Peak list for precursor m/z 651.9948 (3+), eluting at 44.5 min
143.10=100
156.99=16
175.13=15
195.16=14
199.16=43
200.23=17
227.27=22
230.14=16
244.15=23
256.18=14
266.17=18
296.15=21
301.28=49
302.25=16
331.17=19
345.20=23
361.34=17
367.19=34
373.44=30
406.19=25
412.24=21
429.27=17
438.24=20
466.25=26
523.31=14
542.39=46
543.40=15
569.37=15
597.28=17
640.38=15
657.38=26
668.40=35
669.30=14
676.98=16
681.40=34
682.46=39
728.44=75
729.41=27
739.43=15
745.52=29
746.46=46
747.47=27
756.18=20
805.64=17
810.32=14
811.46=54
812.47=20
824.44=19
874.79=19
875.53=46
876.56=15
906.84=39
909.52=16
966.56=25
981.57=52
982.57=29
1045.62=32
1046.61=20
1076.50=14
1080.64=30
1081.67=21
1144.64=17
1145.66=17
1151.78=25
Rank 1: AASDVTGHAVGIM[+15.9949]ADLQGPK (0.99)
PTMs: oxidation on M13
Elemental formula: C82H136N24O29S
Calculated monoisotopic mass: 1952.9626 Da
Mass error: -0.0 ppm
Bonds covered: 16 of 19
Precursor neutral mass: 1952.963 Da
Order taken from the database: T6-G7, P19-K20
Fragment matches: 143.10 [b2]; 230.14 [b3]; 244.15 [y2]; 301.28 [y3]; 345.20 [b4]; 412.24 [y4-NH3]; 429.27 [y4]; 438.24 [y8^2+]; 523.31 [y10^2+]; 542.39 [y5]; 543.40 [y5 iso1]; 640.38 [y6-NH3 or b14-H2O^2+]; 657.38 [y6]; 676.98 [y13^2+]; 728.44 [y7]; 729.41 [y7 iso1]; 739.43 [b8]; 756.18 [y15^2+]; 805.64 [y16^2+]; 810.32 [b9]; 875.53 [y8]; 876.56 [y8 iso1]; 906.84 [y18^2+]; 909.52 [b10]; 966.56 [b11]; 1045.62 [y10]; 1046.61 [y10 iso1]; 1144.64 [y11]

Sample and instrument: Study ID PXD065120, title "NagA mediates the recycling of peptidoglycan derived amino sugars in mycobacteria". The biological material was derived from Mycolicibacterium smegmatis. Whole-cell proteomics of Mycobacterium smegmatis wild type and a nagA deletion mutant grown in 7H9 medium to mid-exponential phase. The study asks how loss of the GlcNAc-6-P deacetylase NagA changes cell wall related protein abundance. Sample details: material: whole cells; medium: Middlebrook 7H9; time: mid-exponential phase (OD600 0.8); genotype: wild type. Digestion was done with trypsin. MS used: Orbitrap Fusion. Expect fragment mass errors of up to 0.5 m/z.